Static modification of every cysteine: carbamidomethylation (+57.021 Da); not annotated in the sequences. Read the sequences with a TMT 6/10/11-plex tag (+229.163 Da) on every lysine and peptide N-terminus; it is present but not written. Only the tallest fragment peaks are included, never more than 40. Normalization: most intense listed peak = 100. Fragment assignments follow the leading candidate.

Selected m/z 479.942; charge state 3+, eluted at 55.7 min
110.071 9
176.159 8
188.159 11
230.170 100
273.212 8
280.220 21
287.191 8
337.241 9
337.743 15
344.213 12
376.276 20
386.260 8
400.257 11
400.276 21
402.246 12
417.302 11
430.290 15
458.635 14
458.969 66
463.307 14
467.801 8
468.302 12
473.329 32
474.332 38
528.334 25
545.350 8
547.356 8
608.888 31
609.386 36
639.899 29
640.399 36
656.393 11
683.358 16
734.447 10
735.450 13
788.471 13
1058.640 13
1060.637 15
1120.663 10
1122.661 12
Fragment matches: 110.07 (imm(H)); 230.17 (whole tag); 287.19 (b1); 400.28 (b2); 402.25 (y4); 528.33 (b3); 656.39 (b4); 683.36 (y7)
Candidate peptides:
1. GLQQVSGHGGLR - 90%
Calculated monoisotopic mass: 1436.8051 Da
Matched intensity: 26%
Cleavages seen: 6 of 11
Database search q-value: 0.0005
Precursor neutral mass: 1436.804 Da
Stretches of unproven order: S6-H8, G9-R12

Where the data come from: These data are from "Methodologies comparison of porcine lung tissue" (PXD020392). The sample was taken from Sus scrofa domesticus. Conditions of this sample: material: lung tissue; tmt mix: control and hydrogen sulfide inhalation lung samples; fraction: fraction 4. Proteins were cut into peptides with trypsin. The peptide ions were fragmented by HCD; the mass spectrometer was Orbitrap Fusion Lumos.